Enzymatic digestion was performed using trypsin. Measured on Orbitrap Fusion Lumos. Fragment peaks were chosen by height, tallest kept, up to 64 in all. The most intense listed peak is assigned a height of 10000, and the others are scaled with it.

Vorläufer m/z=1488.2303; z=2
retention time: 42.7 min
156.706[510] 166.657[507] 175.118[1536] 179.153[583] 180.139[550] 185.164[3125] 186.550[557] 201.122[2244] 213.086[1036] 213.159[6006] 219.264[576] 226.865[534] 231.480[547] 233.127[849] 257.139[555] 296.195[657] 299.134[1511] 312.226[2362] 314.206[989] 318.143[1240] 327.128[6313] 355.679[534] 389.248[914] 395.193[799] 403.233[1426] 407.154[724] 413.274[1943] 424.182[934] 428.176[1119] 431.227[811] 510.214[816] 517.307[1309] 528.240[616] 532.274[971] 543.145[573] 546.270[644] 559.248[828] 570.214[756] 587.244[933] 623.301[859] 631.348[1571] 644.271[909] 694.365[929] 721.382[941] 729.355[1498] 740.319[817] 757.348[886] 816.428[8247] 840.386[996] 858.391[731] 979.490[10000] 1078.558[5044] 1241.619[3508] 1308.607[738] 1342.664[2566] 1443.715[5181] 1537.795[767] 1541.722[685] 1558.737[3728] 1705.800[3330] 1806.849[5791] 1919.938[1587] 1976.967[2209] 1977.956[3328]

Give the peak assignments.
175.118 = y1; 389.248 = y3; 517.307 = y4; 631.348 = y5; 816.428 = y7; 979.490 = y8; 1078.558 = y9; 1241.619 = y10; 1342.664 = y11; 1443.715 = y12; 1558.737 = y13; 1705.800 = y14; 1806.849 = y15; 1919.938 = y16; 1976.967 = y17; 213.159 = b2; 312.226 = b3; 413.274 = b4; 1541.722 = y13-NH3; 721.382 = b7-H2O; 185.164 = a2; 201.122 = internal VT; 213.086 = internal PD; 296.195 = internal LVT-H2O; 314.206 = internal LVT; 318.143 = internal PYG; 327.128 = internal PDN; 424.182 = internal PDNP; 428.176 = internal TPDN; 431.227 = internal PYGL; 532.274 = internal PYGLT; 587.244 = internal PDNPY; 1977.956 = y17 isotope

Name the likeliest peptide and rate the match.
1. VLVTPDNPYGLTFDTTYVYGQNQTIR (confidence 0.99)

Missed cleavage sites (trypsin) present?
Missed cleavages: none.

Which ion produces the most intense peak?
Ion: y8. m/z: 979.490. Corresponds to the last 8 residues (YGQNQTIR), charge 1+.

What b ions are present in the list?
b2, b3 and b4.

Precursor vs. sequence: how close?
Calculation gives m/z 1488.2429, hence an error of -8.5 ppm.